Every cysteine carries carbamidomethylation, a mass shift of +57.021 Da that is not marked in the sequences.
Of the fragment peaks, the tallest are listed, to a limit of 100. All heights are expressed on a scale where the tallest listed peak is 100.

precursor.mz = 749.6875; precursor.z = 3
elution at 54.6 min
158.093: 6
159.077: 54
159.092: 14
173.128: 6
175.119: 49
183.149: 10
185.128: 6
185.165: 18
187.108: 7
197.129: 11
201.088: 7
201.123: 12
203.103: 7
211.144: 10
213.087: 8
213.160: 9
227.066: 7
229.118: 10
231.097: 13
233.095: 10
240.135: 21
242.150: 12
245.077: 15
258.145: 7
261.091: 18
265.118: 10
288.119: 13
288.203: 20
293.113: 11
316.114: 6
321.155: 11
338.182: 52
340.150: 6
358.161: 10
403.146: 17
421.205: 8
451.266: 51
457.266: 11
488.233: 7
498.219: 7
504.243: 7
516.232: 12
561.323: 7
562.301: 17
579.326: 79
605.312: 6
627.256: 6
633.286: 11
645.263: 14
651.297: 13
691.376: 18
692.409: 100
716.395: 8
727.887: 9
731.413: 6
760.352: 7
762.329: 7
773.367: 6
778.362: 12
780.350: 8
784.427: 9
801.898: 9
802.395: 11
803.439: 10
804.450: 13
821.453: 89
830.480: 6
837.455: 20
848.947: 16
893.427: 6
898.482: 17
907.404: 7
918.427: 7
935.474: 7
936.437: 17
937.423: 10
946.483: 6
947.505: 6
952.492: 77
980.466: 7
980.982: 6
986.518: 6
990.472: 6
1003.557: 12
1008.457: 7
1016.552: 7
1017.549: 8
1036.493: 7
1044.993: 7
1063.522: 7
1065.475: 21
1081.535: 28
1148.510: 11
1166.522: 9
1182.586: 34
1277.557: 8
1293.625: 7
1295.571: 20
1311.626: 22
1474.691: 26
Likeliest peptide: SAEDLEKYETEMELQLYR - 0.99
PTMs: none
Calculated monoisotopic mass: 2246.0413 Da
Precursor error: -0.3 ppm
Matched intensity: 72%
Source protein: Protein often found in Actinomycetes clustered with signal peptidase and/or RNaseHII (FRAAL5786, Q0RDP8)
Location: 2-19
Neutral mass: 2246.041 Da
Order not shown by the fragments: S1-A2
Peak identities:
- 158.093: y1-NH3
- 159.077: b2
- 175.119: y1
- 201.088: int. AE
- 201.123: int. DL-CO
- 203.103: int. ET-CO
- 213.087: int. ET-H2O
- 227.066: int. ED-H2O
- 229.118: int. DL
- 231.097: int. ET
- 233.095: int. EM-CO
- 240.135: int. EK-H2O
- 242.150: int. LQ
- 245.077: int. ED
- 258.145: int. EK
- 261.091: int. EM
- 265.118: int. YE-CO
- 288.119: b3
- 293.113: int. YE
- 316.114: int. AED
- 321.155: y2-NH3
- 338.182: y2
- 340.150: int. EDL-H2O
- 358.161: int. EDL
- 403.146: b4
- 451.266: y3
- 488.233: a5
- 498.219: b5-H2O
- 516.232: b5
- 562.301: y4-NH3
- 579.326: y4
- 627.256: b6-H2O
- 692.409: y5
- 773.367: b7
- 801.898: y12++
- 802.395: y12++ isotope
- 803.439: y6-H2O
- 821.453: y6
- 918.427: b8-H2O
- 935.474: y7-NH3
- 936.437: b8
- 952.492: y7
- 980.466: y15++
- 1044.993: y16++
- 1063.522: y8-H2O
- 1065.475: b9
- 1081.535: y8
- 1148.510: b10-H2O
- 1166.522: b10
- 1182.586: y9
- 1277.557: b11-H2O
- 1293.625: y10-H2O
- 1295.571: b11
- 1311.626: y10
- 1474.691: y11

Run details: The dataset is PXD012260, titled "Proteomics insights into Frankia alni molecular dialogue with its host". The sample under study is from Frankia alni ACN14a. The sample: strain: ACN14a. Enzymatic digestion was performed using trypsin. Spectra from Q Exactive.